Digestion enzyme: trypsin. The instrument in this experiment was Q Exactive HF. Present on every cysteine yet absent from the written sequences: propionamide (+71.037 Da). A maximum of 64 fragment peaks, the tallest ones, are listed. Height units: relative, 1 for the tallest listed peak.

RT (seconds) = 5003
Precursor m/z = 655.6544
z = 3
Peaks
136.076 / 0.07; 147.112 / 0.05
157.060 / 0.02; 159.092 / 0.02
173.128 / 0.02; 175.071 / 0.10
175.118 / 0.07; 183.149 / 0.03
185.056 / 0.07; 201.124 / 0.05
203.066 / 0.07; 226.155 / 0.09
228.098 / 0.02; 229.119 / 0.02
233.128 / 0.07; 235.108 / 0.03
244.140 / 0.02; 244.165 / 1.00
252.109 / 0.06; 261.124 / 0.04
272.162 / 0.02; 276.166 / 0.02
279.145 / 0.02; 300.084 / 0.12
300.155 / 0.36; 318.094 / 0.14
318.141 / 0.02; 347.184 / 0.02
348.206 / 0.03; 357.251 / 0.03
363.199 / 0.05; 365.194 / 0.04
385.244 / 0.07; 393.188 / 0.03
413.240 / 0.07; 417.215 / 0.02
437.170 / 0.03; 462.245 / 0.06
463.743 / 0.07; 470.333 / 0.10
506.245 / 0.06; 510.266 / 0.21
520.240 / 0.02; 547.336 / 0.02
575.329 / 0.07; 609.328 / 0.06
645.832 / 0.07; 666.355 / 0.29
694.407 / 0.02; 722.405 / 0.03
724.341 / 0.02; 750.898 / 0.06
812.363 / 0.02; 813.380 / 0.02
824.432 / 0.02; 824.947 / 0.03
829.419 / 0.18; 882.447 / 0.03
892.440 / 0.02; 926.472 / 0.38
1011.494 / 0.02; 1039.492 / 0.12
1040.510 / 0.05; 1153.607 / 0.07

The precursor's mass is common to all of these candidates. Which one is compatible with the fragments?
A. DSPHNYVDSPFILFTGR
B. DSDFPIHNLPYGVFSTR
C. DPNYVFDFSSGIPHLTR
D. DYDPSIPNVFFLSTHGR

Candidate B.

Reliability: near certain
Fragment ions: 175.118 y1; 276.166 y2; 363.199 y3; 510.266 y4; 609.328 y5; 666.355 y6; 829.419 y7; 926.472 y8; 463.743 y8++; 1153.607 y10; 645.832 y11++; 750.898 y13++; 824.432 y14++; 203.066 b2; 318.094 b3; 812.363 b7; 1039.492 b9; 520.240 b9++; 185.056 b2-H2O; 300.084 b3-H2O; 175.071 a2; 1011.494 a9; 233.128 int PY-CO; 235.108 int FS; 252.109 int HN; 261.124 int PY; 318.141 int PYG; 365.194 int IHN; 417.215 int PYGV; 462.245 int PIHN; 575.329 int PIHNL; 136.076 Y immonium